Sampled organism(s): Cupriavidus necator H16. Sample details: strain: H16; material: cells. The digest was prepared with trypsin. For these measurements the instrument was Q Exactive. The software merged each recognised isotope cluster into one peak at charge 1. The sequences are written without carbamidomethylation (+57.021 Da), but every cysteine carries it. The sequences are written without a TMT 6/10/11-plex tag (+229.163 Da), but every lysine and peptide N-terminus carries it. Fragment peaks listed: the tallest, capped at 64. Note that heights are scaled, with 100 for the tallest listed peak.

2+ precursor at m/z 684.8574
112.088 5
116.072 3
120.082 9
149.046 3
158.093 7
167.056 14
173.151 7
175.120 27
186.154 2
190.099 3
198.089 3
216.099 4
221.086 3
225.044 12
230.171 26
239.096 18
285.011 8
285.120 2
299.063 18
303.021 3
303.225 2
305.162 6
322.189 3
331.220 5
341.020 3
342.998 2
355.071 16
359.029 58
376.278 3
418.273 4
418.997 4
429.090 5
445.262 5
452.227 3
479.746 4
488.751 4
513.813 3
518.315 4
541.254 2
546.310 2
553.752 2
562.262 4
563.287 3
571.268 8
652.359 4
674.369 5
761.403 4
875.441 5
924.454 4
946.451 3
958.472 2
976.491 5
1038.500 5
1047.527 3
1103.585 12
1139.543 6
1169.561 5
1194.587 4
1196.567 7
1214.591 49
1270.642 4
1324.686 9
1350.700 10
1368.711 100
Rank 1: TNTQSNTAFR
Reliability: confident, 99%
Modifications: only the fixed ones
Molecular formula: C54[13C]4H94N17[15N]O20
Intensity explained: 41%
Cleavages seen: 9 of 9
Neutral mass: 1367.700 Da
Residues whose order the peaks leave open: none
What each peak is: 175.120 [y1+], 322.189 [y2+], 924.454 [y8+], 1038.500 [y9+], 331.220 [b1+], 445.262 [b2+], 546.310 [b3+], 674.369 [b4+], 761.403 [b5+], 875.441 [b6+], 976.491 [b7+], 1047.527 [b8+], 1194.587 [b9+], 158.093 [y1-NH3+], 305.162 [y2-NH3+], 958.472 [b7-H2O+], 303.225 [a1+], 518.315 [a3+], 1368.711 [prec+], 112.088 [R-NH3 immonium], 120.082 [F immonium], 230.171 [intact tag]